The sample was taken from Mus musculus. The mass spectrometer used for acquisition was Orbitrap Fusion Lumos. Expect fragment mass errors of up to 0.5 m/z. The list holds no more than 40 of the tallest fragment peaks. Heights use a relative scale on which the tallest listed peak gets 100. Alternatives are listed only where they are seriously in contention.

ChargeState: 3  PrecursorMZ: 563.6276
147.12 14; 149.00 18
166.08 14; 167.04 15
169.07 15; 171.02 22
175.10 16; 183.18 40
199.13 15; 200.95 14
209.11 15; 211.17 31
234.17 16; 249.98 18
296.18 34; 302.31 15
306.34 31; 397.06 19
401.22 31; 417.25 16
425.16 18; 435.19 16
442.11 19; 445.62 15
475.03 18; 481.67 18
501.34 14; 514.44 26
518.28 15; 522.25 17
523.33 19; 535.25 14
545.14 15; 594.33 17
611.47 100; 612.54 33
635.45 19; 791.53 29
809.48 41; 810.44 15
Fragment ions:
175.10: y1 +R
401.22: y3 +LL
514.44: y4 +L
611.47: y5 +P
306.34: y5(2+)
809.48: y7 +PT
535.25: y9(2+) +LF
523.33: b4
594.33: y5-NH3
167.04: b2-H3PO4
296.18: b3-H3PO4
425.16: b4-H3PO4
522.25: b5-H3PO4
635.45: b6-H3PO4
612.54: y5 M+1
810.44: y7 M+1
Peptide candidates: {"S[+79.9663]PEEPLFPTPLLLR": 0.99}
Elemental formula: C76H122N17O24P | Calculated monoisotopic mass: 1687.8586 Da | Cleavages seen: 7 of 13 | Protein match: [F-actin]-monooxygenase MICAL3 (Mical3, Q8CJ19) | Protein's organism: Mus musculus | Precursor neutral mass: 1687.861 Da | Order taken from the database: S1-E4, L6-F7, P8-T9